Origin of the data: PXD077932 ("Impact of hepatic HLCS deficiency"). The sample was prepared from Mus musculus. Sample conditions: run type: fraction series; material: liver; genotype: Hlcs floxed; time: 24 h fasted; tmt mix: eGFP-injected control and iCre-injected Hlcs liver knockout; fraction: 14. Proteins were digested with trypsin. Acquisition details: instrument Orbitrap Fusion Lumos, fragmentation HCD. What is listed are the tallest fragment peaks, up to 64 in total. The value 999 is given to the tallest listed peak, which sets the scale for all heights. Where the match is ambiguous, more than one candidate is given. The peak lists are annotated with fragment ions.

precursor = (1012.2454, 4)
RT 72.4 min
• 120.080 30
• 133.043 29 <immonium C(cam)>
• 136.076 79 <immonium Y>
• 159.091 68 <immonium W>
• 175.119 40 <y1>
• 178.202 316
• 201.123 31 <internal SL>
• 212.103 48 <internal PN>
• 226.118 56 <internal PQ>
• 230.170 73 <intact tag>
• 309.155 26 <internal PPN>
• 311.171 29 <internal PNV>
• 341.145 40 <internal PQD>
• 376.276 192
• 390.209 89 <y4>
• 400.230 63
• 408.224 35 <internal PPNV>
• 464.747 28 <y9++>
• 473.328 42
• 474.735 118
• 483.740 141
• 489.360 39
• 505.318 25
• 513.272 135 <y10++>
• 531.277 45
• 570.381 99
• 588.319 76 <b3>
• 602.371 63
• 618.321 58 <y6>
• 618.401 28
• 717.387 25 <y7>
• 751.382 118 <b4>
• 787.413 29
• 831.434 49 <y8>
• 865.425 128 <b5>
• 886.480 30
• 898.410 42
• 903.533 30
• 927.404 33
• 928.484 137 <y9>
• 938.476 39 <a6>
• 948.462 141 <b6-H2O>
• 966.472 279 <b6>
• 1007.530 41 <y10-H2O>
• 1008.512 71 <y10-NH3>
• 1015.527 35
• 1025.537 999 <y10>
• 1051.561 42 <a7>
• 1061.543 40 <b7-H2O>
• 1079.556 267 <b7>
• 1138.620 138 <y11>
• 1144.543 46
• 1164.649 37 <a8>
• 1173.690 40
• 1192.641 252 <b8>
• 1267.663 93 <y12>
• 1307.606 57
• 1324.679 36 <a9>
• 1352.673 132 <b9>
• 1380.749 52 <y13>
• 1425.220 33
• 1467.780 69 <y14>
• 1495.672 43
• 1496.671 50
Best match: [TMT6plex]-EQTYNTLLC[Carbamidomethyl]PQDTELQDNWSLELPPNVVEGSAR
How sure: 99%
PTMs: a TMT 6/10/11-plex tag on the N-terminus and carbamidomethylation on C9; Formula: C172[13C]4H274N45[15N]O61S; Matched intensity: 71%; Bonds covered: 18 of 32; Precursor neutral mass: 4044.952 Da